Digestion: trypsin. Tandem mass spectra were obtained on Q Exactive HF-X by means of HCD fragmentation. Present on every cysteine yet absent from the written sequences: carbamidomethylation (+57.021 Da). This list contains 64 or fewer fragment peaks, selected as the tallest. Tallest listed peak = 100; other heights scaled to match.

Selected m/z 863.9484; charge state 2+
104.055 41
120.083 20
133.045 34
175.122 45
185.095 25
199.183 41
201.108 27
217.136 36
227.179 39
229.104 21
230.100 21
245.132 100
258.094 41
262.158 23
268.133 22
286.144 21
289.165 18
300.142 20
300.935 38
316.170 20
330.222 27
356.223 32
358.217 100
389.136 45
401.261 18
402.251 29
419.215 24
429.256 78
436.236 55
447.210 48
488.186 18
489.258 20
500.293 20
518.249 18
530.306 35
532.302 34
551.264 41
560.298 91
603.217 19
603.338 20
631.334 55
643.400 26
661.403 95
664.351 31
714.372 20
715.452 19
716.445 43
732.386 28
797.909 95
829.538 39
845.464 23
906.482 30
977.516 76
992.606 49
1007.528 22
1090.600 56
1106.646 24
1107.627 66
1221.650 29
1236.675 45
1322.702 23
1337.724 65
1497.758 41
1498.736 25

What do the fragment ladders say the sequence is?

The precursor at m/z 863.9484, charge 2+, has a neutral mass of 1725.882 Da.

y series, reading in from the C-terminus, initial value water plus a proton (19.018):
y1 175.122: +156.104 = R
y2 289.165: +114.043 = N
y3 436.236: +147.071 = F
y4 551.264: +115.028 = a gap consistent with D
y5 664.351: +113.087 = L/I
y7 906.482: +242.131 = a gap that could be E + L/I, or K + N
y8 977.516: +71.034 = A
y9 1090.600: +113.084 = L/I
y10 1221.650: +131.050 = M
y11 1322.702: +101.052 = T
MH+ exceeds the last y ion by 404.19, corresponding to an open gap

These singly charged ions give only part of the sequence: {404.19}TMLA{242.131}L{115.028}FNR. Read L as L or I.

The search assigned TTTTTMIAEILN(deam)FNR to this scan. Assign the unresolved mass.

404.19: TTTT, 404.191 by calculation
242.131: EI, 242.127 by calculation
115.028: N(deam), 115.027 by calculation
Whole peptide: calculated 1725.861 Da, measured 1725.882.

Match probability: 98%
Assignments:
| m/z | ion |
|---|---|
| 175.122 | y(1) |
| 289.165 | y(2) |
| 436.236 | y(3) |
| 551.264 | y(4) |
| 664.351 | y(5) |
| 906.482 | y(7) |
| 977.516 | y(8) |
| 489.258 | y(8)++ |
| 1090.600 | y(9) |
| 1221.650 | y(10) |
| 1322.702 | y(11) |
| 419.215 | y(3)-NH3 |
| 185.095 | b(2)-H2O |
| 286.144 | b(3)-H2O |
| 316.170 | internal MIA |
| 356.223 | internal EIL |
| 104.055 | immonium M |
| 120.083 | immonium F |